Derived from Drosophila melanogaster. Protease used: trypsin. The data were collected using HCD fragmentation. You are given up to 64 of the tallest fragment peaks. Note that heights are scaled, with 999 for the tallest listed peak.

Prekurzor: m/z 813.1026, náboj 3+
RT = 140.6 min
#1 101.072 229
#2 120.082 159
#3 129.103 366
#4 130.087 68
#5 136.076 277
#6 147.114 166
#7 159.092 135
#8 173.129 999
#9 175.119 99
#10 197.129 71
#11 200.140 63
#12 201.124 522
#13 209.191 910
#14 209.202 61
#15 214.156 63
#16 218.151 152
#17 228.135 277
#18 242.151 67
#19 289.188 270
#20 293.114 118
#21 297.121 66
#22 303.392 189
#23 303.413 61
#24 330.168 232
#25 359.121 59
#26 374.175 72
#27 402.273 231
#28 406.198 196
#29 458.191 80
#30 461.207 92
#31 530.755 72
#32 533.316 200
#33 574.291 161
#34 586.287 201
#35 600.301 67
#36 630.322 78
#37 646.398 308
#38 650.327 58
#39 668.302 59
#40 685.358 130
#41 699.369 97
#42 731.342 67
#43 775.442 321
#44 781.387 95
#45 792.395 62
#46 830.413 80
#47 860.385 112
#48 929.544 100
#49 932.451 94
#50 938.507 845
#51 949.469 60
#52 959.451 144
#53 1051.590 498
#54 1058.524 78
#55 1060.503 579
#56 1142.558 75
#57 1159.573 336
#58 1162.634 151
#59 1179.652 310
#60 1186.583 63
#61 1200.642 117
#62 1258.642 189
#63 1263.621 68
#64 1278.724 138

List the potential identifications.
TVEMLKDDQVVQLYELMLAAK
Chance of being right: 99%

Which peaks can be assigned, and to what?
147.114 y1+, 218.151 y2+, 289.188 y3+, 402.273 y4+, 533.316 y5+, 646.398 y6+, 775.442 y7+, 938.507 y8+, 1051.590 y9+, 1179.652 y10+, 1278.724 y11+, 201.124 b2+, 330.168 b3+, 461.207 b4+, 574.291 b5+, 932.451 b8+, 1060.503 b9+, 530.755 b9++, 1159.573 b10+, 1258.642 b11+, 129.103 y1-H2O+, 130.087 y1-NH3+, 200.140 y2-H2O+, 1162.634 y10-NH3+, 685.358 b6-NH3+, 173.129 a2+, 214.156 int. QL-CO, 228.135 int. QV, 242.151 int. QL, 293.114 int. YE, 359.121 int. DDQ, 374.175 int. EML, 406.198 int. LYE, 458.191 int. DDQV, 101.072 imm(Q), 136.076 imm(Y)